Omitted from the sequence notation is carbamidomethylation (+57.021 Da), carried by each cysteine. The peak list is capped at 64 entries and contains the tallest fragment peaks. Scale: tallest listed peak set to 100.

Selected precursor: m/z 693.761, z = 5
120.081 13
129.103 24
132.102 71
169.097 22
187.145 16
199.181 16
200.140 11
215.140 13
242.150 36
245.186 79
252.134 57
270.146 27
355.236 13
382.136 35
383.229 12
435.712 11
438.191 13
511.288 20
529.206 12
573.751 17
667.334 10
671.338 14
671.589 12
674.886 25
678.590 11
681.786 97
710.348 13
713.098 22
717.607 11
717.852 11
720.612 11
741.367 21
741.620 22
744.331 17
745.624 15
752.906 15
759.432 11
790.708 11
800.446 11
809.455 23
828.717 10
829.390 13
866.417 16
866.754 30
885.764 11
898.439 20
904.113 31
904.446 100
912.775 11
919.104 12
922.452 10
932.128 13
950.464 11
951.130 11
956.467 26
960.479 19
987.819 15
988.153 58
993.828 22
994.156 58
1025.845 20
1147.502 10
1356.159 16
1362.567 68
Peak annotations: 132.102 = y1+, 245.186 = y2+, 382.136 = b3+, 529.206 = b4+, 744.331 = b6+, 438.191 = b7++, 573.751 = b10++, 1362.567 = b12+, 681.786 = b12++, 790.708 = b21+++, 828.717 = b22+++, 866.417 = b23+++, 904.113 = b24+++, 993.828 = b27+++, 355.236 = y3-H2O+, 252.134 = internal-PAT-H2O, 270.146 = internal-PAT, 383.229 = internal-LPAT, 511.288 = internal-PATLQ, 120.081 = imm. F, 866.754 = b23+++ isotope, 994.156 = b27+++ isotope
Match: DEHFSKMAAETDPHKSSEITKNLLPATLQLI (0.90)
PTMs: none; Chemical formula: C152H246N40O50S; Theoretical neutral mass: 3463.7657 Da; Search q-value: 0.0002; Stretches of unproven order: D1-H3, S5-K6, A8-E10, T11-D12, P13-K21, P25-T27, L28-Q29

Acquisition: Digestion: Asp-N. Instrument: Orbitrap Exploris 480; fragmentation: HCD.